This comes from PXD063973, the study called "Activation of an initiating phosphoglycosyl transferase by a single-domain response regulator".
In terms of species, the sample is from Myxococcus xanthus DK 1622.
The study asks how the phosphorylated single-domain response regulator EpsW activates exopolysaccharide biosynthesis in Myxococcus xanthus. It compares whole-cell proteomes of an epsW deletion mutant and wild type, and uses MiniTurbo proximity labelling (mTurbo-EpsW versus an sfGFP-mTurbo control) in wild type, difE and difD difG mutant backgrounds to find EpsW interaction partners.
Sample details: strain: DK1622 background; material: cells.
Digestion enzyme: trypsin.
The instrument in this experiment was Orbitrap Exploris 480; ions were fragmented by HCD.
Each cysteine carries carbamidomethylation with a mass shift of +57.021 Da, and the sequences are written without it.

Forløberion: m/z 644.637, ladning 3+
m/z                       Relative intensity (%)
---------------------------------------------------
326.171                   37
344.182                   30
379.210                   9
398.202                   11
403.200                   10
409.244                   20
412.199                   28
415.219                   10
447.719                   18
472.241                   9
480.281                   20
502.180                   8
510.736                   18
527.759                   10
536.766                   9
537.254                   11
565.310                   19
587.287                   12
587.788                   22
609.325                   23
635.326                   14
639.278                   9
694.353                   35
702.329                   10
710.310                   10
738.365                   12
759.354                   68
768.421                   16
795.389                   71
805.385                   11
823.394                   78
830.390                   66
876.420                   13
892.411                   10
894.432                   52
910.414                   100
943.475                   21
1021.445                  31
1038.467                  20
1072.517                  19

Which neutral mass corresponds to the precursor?
1930.889 Da, found by subtracting 1.00728 from the m/z and multiplying the difference by 3.

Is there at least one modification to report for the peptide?
No, none to report.

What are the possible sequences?
ALGHSVEEAQDGEEAYVK, probability 0.99

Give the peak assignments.
b4 at 379.21, y7²⁺ at 398.20, b8-H2O²⁺ at 403.20, y3 at 409.24, b8²⁺ at 412.20, b9²⁺ at 447.72, y4 at 480.28, y9-H2O²⁺ at 510.74, b6 at 565.31, y5 at 609.33, b7 at 694.35, y6 at 738.37, y7 at 795.39, b8-H2O at 805.39, b8 at 823.39, b9-H2O at 876.42, y8-H2O at 892.41, b9 at 894.43, y8 at 910.41, y9-NH3 at 1021.45, y9 at 1038.47
Probably mixed in: LTELAGGGHFER, 2+, precursor 643.83. Ions: b3 at 344.18, y6 at 702.33, y7 at 759.35, y8 at 830.39, y9 at 943.48, y10 at 1072.52